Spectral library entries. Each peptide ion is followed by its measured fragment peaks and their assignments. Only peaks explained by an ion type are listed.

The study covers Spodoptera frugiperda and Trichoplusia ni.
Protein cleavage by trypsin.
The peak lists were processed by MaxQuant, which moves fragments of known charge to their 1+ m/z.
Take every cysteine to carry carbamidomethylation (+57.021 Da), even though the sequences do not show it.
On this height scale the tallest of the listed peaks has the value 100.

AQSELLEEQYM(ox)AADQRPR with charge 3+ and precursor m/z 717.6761
m=136.08;h=11.0 = imm. Y
m=175.12;h=14.8 = y1
m=183.08;h=36.0 = b2-NH3
m=199.07;h=4.0 = int SE-H2O
m=200.10;h=42.9 = b2
m=215.14;h=4.8 = int EL-CO
m=217.08;h=12.2 = int SE
m=243.13;h=7.3 = int EL
m=269.12;h=4.7 = b3-H2O
m=270.11;h=4.5 = b3-NH3
m=272.17;h=14.5 = y2
m=287.13;h=6.9 = b3
m=312.16;h=3.7 = int SEL-H2O
m=330.17;h=12.1 = int SEL
m=398.16;h=3.8 = b4-H2O
m=539.31;h=7.4 = y4-NH3
m=556.33;h=69.7 = y4
m=654.33;h=5.1 = y5-NH3
m=725.37;h=3.5 = y6-NH3
m=796.41;h=5.5 = y7-NH3
m=1059.53;h=3.6 = y9-CH4SO
m=1187.59;h=9.8 = y10-CH4SO
m=1251.59;h=5.4 = y10
m=1316.63;h=16.6 = y11-CH4SO
m=1380.63;h=9.1 = y11
m=1445.68;h=22.9 = y12-CH4SO
m=1509.68;h=14.8 = y12
m=1558.76;h=35.5 = y13-CH4SO
m=1622.76;h=18.3 = y13
m=1671.84;h=29.1 = y14-CH4SO
m=1735.85;h=10.3 = y14
m=1800.88;h=19.6 = y15-CH4SO
m=1864.88;h=6.0 = y15
m=1887.92;h=100.0 = y16-CH4SO
m=1933.89;h=5.7 = y16-H2O
m=1951.92;h=29.8 = y16
Confidence: 99%

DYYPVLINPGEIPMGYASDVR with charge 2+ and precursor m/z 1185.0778
m=136.08;h=31.9 = imm. Y
m=169.13;h=26.4 = int PV-CO
m=175.12;h=14.8 = y1
m=197.13;h=44.2 = int PV
m=199.18;h=4.5 = int LI-CO
m=227.18;h=3.8 = int LI
m=251.10;h=18.8 = a2
m=261.12;h=4.3 = int YP
m=274.19;h=67.8 = y2
m=279.10;h=24.0 = b2
m=310.21;h=53.4 = int PVL
m=341.22;h=3.9 = int LIN
m=360.19;h=7.0 = int YPV
m=397.21;h=3.8 = int PGEI
m=398.17;h=3.5 = int NPGE
m=423.30;h=11.0 = int PVLI
m=442.16;h=15.4 = b3
m=473.28;h=4.5 = int YPVL
m=537.34;h=6.9 = int PVLIN
m=539.22;h=13.6 = b4
m=547.29;h=4.6 = y5
m=610.29;h=3.9 = y11-H2O++
m=638.28;h=9.2 = b5
m=751.37;h=10.7 = b6
m=767.37;h=5.7 = y7
m=864.45;h=3.2 = b7
m=978.44;h=4.1 = y9-NH3
m=995.46;h=59.6 = y9
m=1108.55;h=20.5 = y10
m=1237.58;h=3.5 = y11
m=1294.61;h=14.4 = y12
m=1374.65;h=3.0 = y13-NH3
m=1391.66;h=100.0 = y13
m=1488.69;h=12.4 = y14-NH3
m=1505.70;h=64.5 = y14
m=1618.79;h=22.3 = y15
m=1731.88;h=11.3 = y16
Confidence: 99%

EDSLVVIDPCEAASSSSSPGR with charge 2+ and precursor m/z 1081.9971
m=133.04;h=1.6 = imm. C(cam)
m=171.15;h=2.1 = int VV-CO
m=173.13;h=2.1 = int SL-CO
m=175.12;h=3.3 = y1
m=185.16;h=2.0 = int LV-CO
m=199.14;h=3.4 = int VV
m=201.12;h=5.9 = int SL
m=213.16;h=3.1 = int LV
m=229.12;h=3.1 = int ID
m=245.08;h=3.1 = b2
m=282.18;h=3.3 = int SLV-H2O
m=298.14;h=5.3 = int DSL-H2O
m=300.19;h=7.3 = int SLV
m=312.17;h=1.5 = y3-NH3
m=314.10;h=14.2 = b3-H2O
m=316.15;h=5.9 = int DSL
m=329.19;h=9.0 = y3
m=332.11;h=14.0 = b3
m=399.26;h=2.4 = int SLVV
m=415.22;h=9.1 = int DSLV
m=417.20;h=4.8 = a4
m=427.18;h=19.3 = b4-H2O
m=445.19;h=12.7 = b4
m=458.17;h=1.9 = int PCEA
m=503.26;h=2.5 = y5
m=516.27;h=6.7 = a5
m=526.25;h=11.3 = b5-H2O
m=544.26;h=16.3 = b5
m=590.29;h=2.5 = y6
m=625.32;h=4.0 = b6-H2O
m=643.33;h=5.0 = b6
m=677.32;h=3.4 = y7
m=764.35;h=5.8 = y8
m=835.39;h=5.1 = y9
m=906.43;h=7.4 = y10
m=1035.46;h=3.8 = y11
m=1195.49;h=2.5 = y12
m=1274.55;h=2.7 = y13-H2O
m=1275.54;h=3.0 = y13-NH3
m=1292.55;h=100.0 = y13
m=1390.55;h=1.7 = y14-NH3
m=1407.58;h=26.6 = y14
m=1520.66;h=17.7 = y15
m=1619.73;h=15.2 = y16
m=1718.80;h=2.8 = y17
Confidence: 99%

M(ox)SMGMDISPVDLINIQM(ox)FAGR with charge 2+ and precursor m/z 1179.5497
m=120.08;h=6.7 = imm. F
m=175.12;h=16.4 = y1
m=207.08;h=6.9 = a2
m=217.06;h=7.5 = b2-H2O
m=232.14;h=15.4 = y2
m=235.07;h=33.6 = b2
m=276.10;h=7.1 = int SMG
m=302.12;h=5.8 = b3-CH4SO
m=303.18;h=11.9 = y3
m=304.10;h=14.0 = int GMD
m=312.16;h=7.6 = int PVD
m=366.12;h=17.8 = b3
m=423.14;h=14.0 = b4
m=425.24;h=9.8 = int PVDL
m=435.14;h=18.6 = int MGMD
m=450.25;h=16.0 = y4
m=533.28;h=7.1 = y5-CH4SO
m=597.28;h=6.8 = y5
m=661.34;h=17.1 = y6-CH4SO
m=669.20;h=13.2 = b6
m=725.34;h=10.8 = y6
m=774.43;h=5.3 = y7-CH4SO
m=838.43;h=5.4 = y7
m=888.47;h=32.3 = y8-CH4SO
m=952.47;h=25.2 = y8
m=1114.64;h=27.1 = y10-CH4SO
m=1229.67;h=15.0 = y11-CH4SO
m=1293.67;h=9.1 = y11
m=1425.79;h=100.0 = y13-CH4SO
m=1489.79;h=38.5 = y13
m=1512.82;h=83.1 = y14-CH4SO
m=1576.82;h=25.4 = y14
m=1740.92;h=5.7 = y16-CH4SO
Confidence: 98%